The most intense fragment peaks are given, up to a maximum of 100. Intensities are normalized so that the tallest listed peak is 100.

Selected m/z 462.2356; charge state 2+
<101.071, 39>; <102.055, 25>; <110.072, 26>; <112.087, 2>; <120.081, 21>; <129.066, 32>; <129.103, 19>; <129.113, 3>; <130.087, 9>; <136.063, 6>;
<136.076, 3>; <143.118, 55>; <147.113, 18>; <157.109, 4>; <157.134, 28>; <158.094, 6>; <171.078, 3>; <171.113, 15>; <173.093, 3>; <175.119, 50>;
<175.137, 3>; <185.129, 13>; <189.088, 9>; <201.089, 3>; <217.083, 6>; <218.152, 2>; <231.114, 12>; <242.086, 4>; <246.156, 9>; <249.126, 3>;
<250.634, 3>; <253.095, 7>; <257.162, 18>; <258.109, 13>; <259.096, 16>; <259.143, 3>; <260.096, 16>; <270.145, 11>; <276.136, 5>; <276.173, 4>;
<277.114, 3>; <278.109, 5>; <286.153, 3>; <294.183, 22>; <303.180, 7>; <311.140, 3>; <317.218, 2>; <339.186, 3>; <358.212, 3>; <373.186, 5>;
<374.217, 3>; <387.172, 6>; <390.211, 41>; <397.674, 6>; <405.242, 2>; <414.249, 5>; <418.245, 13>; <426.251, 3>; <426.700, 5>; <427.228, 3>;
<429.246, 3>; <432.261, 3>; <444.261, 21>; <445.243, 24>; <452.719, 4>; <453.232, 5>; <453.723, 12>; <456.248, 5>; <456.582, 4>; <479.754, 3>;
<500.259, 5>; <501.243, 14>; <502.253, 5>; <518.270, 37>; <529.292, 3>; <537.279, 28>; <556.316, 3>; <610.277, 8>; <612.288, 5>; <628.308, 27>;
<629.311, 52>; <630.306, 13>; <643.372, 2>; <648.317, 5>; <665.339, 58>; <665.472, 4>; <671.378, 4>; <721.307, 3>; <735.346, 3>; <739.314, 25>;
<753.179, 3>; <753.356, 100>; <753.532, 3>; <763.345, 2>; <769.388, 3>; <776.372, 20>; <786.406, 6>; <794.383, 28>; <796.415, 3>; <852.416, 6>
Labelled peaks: 175.119 y1+ +R, 246.156 y2+ +A, 374.217 y3+ +Q, 537.279 y4+ +Y, 753.356 y6+ +SE, 852.416 y7+ +V, 171.113 b2+ +AV, 157.109 y1-H2O+, 158.094 y1-NH3+, 648.317 y5-H2O+, 735.346 y6-H2O+, 143.118 a2+, 453.232 prec-H2O++, 453.723 prec-NH3++, 101.071 imm. Q, 102.055 imm. E, 112.087 imm. R-NH3, 129.113 imm. R, 136.076 imm. Y
Putative peptide: AVSEYQAR (99%)
Mods: none
Monoisotopic mass: 922.4508 Da
Precursor mass error: +6.3 ppm
Matched intensity: 30%
Protein match: Acetyl-CoA decarbonylase/synthase complex subunit beta (cdhB, Q6LYK8)
Organism: Methanococcus maripaludis
Order not shown by the fragments: S3-E4

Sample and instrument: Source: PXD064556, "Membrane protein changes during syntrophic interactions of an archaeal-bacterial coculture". The study covers Nitratidesulfovibrio vulgaris str. Hildenborough and Methanococcus maripaludis S2. The digestion used trypsin. For these measurements the instrument was Orbitrap Exploris 480 and fragmentation was done by HCD.